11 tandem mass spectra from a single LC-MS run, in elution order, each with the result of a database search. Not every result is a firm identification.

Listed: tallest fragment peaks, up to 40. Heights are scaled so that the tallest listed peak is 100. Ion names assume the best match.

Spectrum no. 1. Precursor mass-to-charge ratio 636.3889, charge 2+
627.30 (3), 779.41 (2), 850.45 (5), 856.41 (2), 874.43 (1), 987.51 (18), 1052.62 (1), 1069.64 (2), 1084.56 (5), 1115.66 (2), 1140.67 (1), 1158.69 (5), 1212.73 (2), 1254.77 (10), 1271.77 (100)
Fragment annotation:
1271.77,p
1069.64,b9
1115.66,y10
1140.67,b10
1052.62,b9-NH3
Proposed peptides: {"RPLQPLAHRAL": "90%", "LVRSTTPKSVAI": "10%"}
Another sequence also explains some of the peaks.
Matched intensity: 67%
Bond coverage: 3 of 10
Precursor neutral mass: 1270.763 Da
Looks chimeric with: WPHAGRPAHEL, charge 2, m/z 635.83; its peaks: y7 779.41, y8 850.45, y9 987.51, y10 1084.56

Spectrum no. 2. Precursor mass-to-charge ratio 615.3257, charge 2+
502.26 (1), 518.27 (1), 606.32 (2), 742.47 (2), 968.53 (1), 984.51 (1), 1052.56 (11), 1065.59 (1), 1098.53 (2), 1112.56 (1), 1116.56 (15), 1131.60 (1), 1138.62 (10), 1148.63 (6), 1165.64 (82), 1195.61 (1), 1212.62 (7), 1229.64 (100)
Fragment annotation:
1229.64,p
742.47,y6
1098.53,b9
606.32,p-H2O++
984.51,b8
1065.59,y9-NH3
968.53,y8-NH3
Proposed peptides: {"M(+15.99)PNEARLRNL": "90%"}
Matched intensity: 45%
Bond coverage: 3 of 9
Precursor neutral mass: 1228.637 Da

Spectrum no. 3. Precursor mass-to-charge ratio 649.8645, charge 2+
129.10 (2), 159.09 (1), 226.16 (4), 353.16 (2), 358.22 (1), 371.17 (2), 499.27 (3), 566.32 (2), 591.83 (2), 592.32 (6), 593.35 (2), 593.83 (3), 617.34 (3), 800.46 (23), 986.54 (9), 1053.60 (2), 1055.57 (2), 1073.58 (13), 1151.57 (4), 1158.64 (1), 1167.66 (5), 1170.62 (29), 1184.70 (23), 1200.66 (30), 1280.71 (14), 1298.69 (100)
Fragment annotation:
1170.62,y10
800.46,y7
1073.58,y9
986.54,y8
226.16,b2
499.27,b4
1055.57,y9-H2O
353.16,int. PSW-H2O
371.17,int. PSW
159.09,imm. W
Proposed peptides: {"KPSWPSEKARL": "90%"}
Matched intensity: 30%
Bond coverage: 4 of 10
Precursor neutral mass: 1297.714 Da

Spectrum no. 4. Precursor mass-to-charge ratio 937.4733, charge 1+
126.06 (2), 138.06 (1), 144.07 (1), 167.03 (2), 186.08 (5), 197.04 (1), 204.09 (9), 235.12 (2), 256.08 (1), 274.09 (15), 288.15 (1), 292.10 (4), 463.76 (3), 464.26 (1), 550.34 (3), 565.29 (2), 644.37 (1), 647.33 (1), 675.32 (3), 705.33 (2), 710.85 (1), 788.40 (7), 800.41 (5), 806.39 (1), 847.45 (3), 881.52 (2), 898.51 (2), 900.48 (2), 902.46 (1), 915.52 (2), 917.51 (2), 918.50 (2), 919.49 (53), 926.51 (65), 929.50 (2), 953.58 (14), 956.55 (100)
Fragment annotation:
800.41,y8
235.12,b2
705.33,b7
806.39,b8
Proposed peptides: {"HPADNGLTL": "80%", "HPDQVQTL": "5%"}
Another sequence also explains some of the peaks.
Precursor neutral mass: 936.466 Da

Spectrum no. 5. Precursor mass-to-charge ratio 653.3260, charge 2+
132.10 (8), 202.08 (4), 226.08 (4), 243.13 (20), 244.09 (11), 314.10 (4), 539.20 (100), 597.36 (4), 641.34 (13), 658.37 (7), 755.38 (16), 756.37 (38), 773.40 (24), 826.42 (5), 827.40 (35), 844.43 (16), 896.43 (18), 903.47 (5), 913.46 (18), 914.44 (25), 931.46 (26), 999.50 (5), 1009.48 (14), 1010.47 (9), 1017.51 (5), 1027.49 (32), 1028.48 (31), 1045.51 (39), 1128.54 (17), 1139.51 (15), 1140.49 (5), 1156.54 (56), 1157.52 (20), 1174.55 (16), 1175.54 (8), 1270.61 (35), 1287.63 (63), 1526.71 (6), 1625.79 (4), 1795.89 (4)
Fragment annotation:
1156.54,b10-H2O
1045.51,b9
756.37,b6-NH3
827.40,b7-NH3
1027.49,b9-H2O
1028.48,b9-NH3
931.46,b8
914.44,b8-NH3
773.40,b6
243.13,y2-H2O
1157.52,b10-NH3
913.46,b8-H2O
844.43,b7
755.38,b6-H2O
1174.55,b10
641.34,b5-NH3
244.09,int. NE
132.10,y1
658.37,b5
1017.51,a9
903.47,a8
826.42,b7-H2O
226.08,int. NE-H2O
202.08,int. SN
Proposed peptides: {"QPRYLDASNEL": "99%"}
Matched intensity: 60%
Bond coverage: 6 of 10
Precursor neutral mass: 1304.637 Da

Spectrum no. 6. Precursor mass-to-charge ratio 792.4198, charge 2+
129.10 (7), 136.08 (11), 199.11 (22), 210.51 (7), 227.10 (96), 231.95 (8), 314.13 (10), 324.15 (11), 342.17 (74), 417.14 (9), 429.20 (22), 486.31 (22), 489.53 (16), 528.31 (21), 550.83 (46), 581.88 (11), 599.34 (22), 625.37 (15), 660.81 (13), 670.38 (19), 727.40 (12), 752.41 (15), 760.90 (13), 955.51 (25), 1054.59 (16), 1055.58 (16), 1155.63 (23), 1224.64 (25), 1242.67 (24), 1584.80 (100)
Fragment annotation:
227.10,y2-H2O
342.17,y3
955.51,b11
1224.64,b14-H2O
1242.67,b14
1155.63,b13
599.34,b7
429.20,y4
528.31,b6
670.38,b8
1054.59,b12
727.40,b9
324.15,y3-H2O
314.13,int. SPE
Proposed peptides: {"ASGKIAAAGLDVTSPEP": "90%"}
Matched intensity: 55%
Bond coverage: 8 of 16
Precursor neutral mass: 1582.825 Da

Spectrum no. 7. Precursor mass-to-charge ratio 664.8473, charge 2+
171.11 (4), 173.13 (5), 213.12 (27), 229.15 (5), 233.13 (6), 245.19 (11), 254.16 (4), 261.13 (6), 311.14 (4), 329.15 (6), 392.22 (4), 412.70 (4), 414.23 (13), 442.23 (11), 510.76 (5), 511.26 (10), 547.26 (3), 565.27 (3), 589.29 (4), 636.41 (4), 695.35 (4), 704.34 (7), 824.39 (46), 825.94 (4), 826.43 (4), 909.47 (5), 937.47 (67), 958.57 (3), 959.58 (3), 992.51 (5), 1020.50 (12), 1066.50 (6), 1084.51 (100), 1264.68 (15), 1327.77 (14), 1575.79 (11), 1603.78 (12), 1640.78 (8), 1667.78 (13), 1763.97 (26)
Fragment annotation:
1084.51,b9
937.47,b8
824.39,b7
245.19,y2
511.26,b4
1066.50,b9-H2O
261.13,int. IM(+15.99)
233.13,int. IM(+15.99)-CO
909.47,a8
695.35,b6
412.70,b7++
392.22,y3
254.16,b2
Proposed peptides: {"RPQEPSEIM(+15.99)IL": "99%"}
Matched intensity: 54%
Bond coverage: 6 of 10
Precursor neutral mass: 1327.680 Da

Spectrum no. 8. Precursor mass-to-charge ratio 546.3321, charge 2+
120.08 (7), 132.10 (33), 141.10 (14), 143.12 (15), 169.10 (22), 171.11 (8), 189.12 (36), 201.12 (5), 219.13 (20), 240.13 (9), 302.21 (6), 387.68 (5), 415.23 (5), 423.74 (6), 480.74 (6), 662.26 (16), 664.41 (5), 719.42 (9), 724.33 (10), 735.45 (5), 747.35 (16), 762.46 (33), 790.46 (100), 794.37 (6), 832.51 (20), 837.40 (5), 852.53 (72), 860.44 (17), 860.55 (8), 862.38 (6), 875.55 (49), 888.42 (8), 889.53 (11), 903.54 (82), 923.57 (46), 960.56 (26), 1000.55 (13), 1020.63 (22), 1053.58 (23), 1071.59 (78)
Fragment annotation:
790.46,b8
903.54,b9
852.53,y8
875.55,a9
923.57,y9
189.12,y2
132.10,y1
762.46,a8
960.56,b10
169.10,b2
141.10,a2
240.13,b3
171.11,y2-H2O
302.21,y3
664.41,int. PRPSLL
201.12,int. SL
Proposed peptides: {"APAPRPSLLGL": "99%"}
Matched intensity: 62%
Bond coverage: 5 of 10
Precursor neutral mass: 1090.650 Da

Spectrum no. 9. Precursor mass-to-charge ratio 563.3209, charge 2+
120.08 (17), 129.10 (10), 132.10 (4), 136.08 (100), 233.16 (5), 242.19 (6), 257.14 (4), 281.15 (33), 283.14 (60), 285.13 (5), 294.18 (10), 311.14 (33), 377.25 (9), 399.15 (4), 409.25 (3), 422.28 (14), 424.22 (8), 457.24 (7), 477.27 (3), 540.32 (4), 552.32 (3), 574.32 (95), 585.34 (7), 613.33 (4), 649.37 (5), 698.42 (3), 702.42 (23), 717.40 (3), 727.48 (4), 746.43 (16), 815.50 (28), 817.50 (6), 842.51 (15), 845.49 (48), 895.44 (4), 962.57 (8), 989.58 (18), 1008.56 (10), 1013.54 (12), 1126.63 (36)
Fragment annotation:
136.08,imm. Y
574.32,y5
283.14,a2
845.49,b7
281.15,y2
311.14,b2
815.50,y7
702.42,y6
746.43,b6
422.28,int. KPPV
294.18,int. PPV
1008.56,b8
424.22,b3
962.57,y8
457.24,int. PPVY
242.19,int. IK
817.50,a7
649.37,b5
477.27,y4
552.32,b4
Proposed peptides: {"YFIKPPVYV": "99%"}
Matched intensity: 75%
Bond coverage: 8 of 8
Precursor neutral mass: 1124.627 Da

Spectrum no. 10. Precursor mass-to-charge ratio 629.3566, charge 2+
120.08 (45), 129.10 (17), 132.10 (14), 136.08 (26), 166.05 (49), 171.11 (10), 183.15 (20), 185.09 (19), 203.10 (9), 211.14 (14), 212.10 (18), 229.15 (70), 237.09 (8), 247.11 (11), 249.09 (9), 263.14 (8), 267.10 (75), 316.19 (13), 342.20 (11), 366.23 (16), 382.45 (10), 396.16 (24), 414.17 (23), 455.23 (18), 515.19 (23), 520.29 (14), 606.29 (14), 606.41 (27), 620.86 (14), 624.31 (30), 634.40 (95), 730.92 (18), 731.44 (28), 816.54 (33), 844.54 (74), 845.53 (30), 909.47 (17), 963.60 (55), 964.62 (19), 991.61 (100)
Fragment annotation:
991.61,b9
634.40,b6
267.10,y2
844.54,b8
166.05,y1
816.54,a8
624.31,y5
606.41,a6
396.16,y3-H2O
414.17,y3
183.15,a2
366.23,b7++
606.29,y5-H2O
211.14,b2
249.09,y2-H2O
203.10,y2-CH4SO
Proposed peptides: {"IPRAPVPLFTM(+15.99)": "99%"}
Matched intensity: 54%
Bond coverage: 6 of 10
Precursor neutral mass: 1256.699 Da

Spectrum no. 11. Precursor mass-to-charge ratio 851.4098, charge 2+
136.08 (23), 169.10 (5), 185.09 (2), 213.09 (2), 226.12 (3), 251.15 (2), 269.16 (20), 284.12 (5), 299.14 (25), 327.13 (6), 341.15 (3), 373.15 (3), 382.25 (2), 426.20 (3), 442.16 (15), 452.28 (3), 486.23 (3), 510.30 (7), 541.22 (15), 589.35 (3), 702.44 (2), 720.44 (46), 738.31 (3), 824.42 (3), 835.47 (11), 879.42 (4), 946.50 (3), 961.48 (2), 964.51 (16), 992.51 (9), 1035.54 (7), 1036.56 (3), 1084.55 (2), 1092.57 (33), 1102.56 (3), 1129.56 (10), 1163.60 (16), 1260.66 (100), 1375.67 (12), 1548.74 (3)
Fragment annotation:
1260.66,y13
720.44,y7
1092.57,y11
299.14,a2
136.08,imm. Y
269.16,y2
1163.60,y12
964.51,y9
442.16,b3
541.22,int. PAGAED
1375.67,y14
835.47,y8
1035.54,y10
510.30,y5
327.13,b2
284.12,int. DPA
169.10,int. PA
452.28,int. PLGAI
738.31,b7
589.35,int. PLGAIH
226.12,int. PAG
426.20,int. PAGAE
946.50,y9-H2O
341.15,int. DPAG
382.25,y3
213.09,int. DP
251.15,y2-H2O
185.09,int. DP-CO
Proposed peptides: {"YYDPAGAEDPLGAIHL": "99%"}
Matched intensity: 89%
Bond coverage: 11 of 15
Precursor neutral mass: 1700.805 Da

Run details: Source species: Homo sapiens. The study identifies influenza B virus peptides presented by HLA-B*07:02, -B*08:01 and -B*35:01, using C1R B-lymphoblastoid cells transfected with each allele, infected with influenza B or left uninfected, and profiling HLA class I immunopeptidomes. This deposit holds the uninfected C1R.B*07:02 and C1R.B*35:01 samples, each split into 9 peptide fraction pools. Cryomilled cell lysis, HLA-I immunoaffinity purification with W6/32, acid elution, RP-HPLC fractionation pooled into 9 pools, iRT peptides spiked; DDA LC-MS/MS on Q Exactive Plus. Conditions of this sample: strain: C1R.B*07:02; material: B-lymphoblastoid cells; genotype: transfected with HLA-B*07:02; treatment: uninfected; extract: HLA class I peptides immunopurified with W6/32 antibody; fraction: pool 5. No protease step here; the peptides were measured undigested.